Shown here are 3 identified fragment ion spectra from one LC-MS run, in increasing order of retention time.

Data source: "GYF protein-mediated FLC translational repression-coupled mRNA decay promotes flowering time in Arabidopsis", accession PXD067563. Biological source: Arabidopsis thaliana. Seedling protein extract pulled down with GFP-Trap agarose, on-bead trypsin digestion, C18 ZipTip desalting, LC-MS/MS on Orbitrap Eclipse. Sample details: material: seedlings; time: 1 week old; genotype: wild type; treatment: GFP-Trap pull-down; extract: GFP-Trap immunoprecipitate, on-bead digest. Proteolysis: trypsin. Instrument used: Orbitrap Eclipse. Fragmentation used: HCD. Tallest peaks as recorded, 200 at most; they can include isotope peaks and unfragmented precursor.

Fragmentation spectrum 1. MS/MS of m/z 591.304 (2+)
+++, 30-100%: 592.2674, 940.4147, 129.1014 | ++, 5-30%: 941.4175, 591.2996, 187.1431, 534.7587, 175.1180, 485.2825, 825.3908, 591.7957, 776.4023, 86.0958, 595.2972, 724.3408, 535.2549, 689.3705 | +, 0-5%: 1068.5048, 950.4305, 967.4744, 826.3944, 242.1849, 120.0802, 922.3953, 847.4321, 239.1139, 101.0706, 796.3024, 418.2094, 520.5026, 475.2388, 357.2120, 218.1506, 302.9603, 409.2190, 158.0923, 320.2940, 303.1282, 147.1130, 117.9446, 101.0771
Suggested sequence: LKDTEWFSR
Confidence: 0.90
Matched intensity: 41%
Residues the ladder does not order: F7-S8
Matched peaks: 86.0958 = Imm-L/I, 120.0802 = Imm-F, 158.0923 = y1-NH3+, 175.1180 = y1+, 242.1849 = b2+, 357.2120 = b3+, 409.2190 = y3+, 534.7587 = y8++, 591.2996 = precursor++, 591.7957 = precursor++ isotope, 595.2972 = y4+, 724.3408 = y5+, 825.3908 = y6+, 826.3944 = y6+ isotope, 922.3953 = y7-H2O+, 940.4147 = y7+, 941.4175 = y7+ isotope, 1068.5048 = y8+

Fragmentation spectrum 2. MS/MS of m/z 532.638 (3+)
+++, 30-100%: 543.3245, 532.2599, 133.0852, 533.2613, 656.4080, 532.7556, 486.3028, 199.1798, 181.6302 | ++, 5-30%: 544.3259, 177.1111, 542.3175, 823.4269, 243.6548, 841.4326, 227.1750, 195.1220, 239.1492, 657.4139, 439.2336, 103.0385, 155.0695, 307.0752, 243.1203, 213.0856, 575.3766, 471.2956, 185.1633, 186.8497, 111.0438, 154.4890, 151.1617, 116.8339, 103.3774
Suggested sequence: ILVTDPDSVLGPLTR
Confidence: 0.90
Matched intensity: 42%
Residues the ladder does not order: V3-D5, P6-S8, P12-R15
Matched peaks: 199.1798 = a2+, 213.0856 = int(DP), 227.1750 = b2+, 243.6548 = y4++, 486.3028 = y4+, 542.3175 = b5+, 543.3245 = y5+, 544.3259 = y5+ isotope, 656.4080 = y6+, 657.4139 = y6+ isotope, 841.4326 = b8+

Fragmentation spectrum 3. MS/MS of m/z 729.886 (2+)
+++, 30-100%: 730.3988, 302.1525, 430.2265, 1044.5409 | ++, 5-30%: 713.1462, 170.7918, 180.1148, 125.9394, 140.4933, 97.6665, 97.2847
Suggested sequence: LMGLPEFQLPEGK
Confidence: 0.90
Matched intensity: 38%
Residues the ladder does not order: L1-G3, P5-L9, P10-K13
Matched peaks: 302.1525 = b3+, 430.2265 = y4+, 1044.5409 = y9+